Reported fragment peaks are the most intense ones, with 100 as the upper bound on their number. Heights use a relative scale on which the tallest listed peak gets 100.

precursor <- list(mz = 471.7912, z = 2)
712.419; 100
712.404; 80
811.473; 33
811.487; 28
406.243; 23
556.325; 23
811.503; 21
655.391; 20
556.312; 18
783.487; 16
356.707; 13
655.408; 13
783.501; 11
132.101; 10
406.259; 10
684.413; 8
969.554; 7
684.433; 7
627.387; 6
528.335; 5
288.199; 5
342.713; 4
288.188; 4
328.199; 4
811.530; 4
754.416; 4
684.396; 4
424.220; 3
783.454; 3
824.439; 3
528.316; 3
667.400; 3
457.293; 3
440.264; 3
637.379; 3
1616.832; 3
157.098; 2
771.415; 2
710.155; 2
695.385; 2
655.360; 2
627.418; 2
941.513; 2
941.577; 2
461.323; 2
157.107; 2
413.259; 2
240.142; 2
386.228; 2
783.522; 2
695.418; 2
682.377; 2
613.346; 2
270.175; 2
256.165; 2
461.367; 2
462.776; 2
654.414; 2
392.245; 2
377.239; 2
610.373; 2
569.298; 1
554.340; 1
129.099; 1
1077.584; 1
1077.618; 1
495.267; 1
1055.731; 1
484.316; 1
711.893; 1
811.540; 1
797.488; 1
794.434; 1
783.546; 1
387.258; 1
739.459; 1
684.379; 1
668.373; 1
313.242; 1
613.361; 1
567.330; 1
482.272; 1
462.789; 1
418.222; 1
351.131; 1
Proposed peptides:
  RQTVAVGVI [highly likely, 85%]
Theoretical neutral mass: 941.5658 Da | Share of listed intensity explained: 44% | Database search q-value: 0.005 | Precursor neutral mass: 941.568 Da | Order taken from the database: R1-A5
Peak identities:
ion	m/z
y1+	132.101
int(VGV)	256.165
y3-H2O+	270.175
y3+	288.188
b6++	328.199
b7++	356.707
y4+	387.258
b8++	406.243
p-H2O++	462.789
a5+	528.316
b5+	556.325
a6+	627.387
b6-H2O+	637.379
b6+	655.391
a7+	684.413
b7-NH3+	695.385
b7+	712.404
a8+	783.487
b8-NH3+	794.434
b8+	811.473

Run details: The sample analysed here came from Homo sapiens. Undigested sample; no protease applied. Instrument of acquisition: TripleTOF 5600.